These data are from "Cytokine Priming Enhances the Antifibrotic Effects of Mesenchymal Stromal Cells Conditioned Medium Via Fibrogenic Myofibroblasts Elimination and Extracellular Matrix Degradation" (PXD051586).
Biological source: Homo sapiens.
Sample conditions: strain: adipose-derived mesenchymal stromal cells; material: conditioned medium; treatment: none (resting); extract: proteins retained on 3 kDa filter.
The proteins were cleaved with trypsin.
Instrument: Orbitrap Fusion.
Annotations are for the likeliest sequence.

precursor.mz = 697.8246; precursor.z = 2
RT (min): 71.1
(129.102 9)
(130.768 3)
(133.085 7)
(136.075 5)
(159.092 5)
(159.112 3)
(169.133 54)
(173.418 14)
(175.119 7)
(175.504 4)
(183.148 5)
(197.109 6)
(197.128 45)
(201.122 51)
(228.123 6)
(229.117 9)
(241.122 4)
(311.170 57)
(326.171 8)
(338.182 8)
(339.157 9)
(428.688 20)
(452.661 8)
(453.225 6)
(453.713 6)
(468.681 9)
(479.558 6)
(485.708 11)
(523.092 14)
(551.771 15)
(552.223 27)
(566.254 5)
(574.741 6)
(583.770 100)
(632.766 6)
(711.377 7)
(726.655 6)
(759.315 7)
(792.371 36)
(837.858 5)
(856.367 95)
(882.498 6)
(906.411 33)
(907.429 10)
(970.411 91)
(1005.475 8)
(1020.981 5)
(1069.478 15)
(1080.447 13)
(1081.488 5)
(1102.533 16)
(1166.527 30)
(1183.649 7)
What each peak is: 136.075 [imm(Y)] | 169.133 [PV-CO internal] | 175.119 [y1] | 197.128 [PV internal] | 201.122 [a2] | 229.117 [b2] | 311.170 [PVN internal] | 326.171 [b3] | 338.182 [y2] | 428.688 [y6²⁺] | 453.713 [y7-CH4SO²⁺] | 485.708 [y7²⁺] | 551.771 [y9-CH4SO²⁺] | 583.770 [y9²⁺] | 759.315 [y5] | 792.371 [y6-CH4SO] | 856.367 [y6] | 906.411 [y7-CH4SO] | 970.411 [y7] | 1005.475 [y8-CH4SO] | 1069.478 [y8] | 1102.533 [y9-CH4SO] | 1166.527 [y9]
Proposed sequence: DIPVNPM[+15.9949]C[+58.0055]IYR - very strong, 99%
Mods: oxidation on M7 and carboxymethylation on C8
Chemical formula: C60H95N15O19S2
Precursor mass error: -1.7 ppm
Explained intensity: 76%
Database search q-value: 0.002
Protein's organism: Bos taurus
Neutral mass: 1393.635 Da
Stretches of unproven order: D1-I2, M7-I9